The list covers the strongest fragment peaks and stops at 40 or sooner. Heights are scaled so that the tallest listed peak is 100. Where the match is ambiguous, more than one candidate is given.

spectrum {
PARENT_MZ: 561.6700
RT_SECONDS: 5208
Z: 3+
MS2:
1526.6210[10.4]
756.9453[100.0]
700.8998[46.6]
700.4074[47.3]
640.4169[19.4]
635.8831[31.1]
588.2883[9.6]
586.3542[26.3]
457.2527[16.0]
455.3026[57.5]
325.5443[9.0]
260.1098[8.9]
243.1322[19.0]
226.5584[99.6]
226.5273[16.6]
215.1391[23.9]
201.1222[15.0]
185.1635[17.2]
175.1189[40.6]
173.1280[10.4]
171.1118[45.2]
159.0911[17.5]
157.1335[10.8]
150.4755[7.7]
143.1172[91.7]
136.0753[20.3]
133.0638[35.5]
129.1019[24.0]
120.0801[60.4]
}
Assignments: 175.1189 (y1 +R) | 640.4169 (y6) | 455.3026 (y8++ +LR) | 586.3542 (y10++ +FD) | 635.8831 (y11++ +V) | 700.4074 (y12++ +E) | 756.9453 (y13++ +L) | 171.1118 (b2 +AV) | 143.1172 (a2) | 215.1391 (int(LE-CO)) | 243.1322 (int(LE)) | 120.0801 (imm F)
Peptide call: AVLEVFDLRPAAIIR
Probability: 50%
Alternatives: AVLEVFDLRPAAILR, 50%
The sequence fits with Ile and with Leu.

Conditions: Conditions of this sample: material: tomb wall material. The peptides come from proteins digested with trypsin. Instrument: Orbitrap Exploris 480, HCD.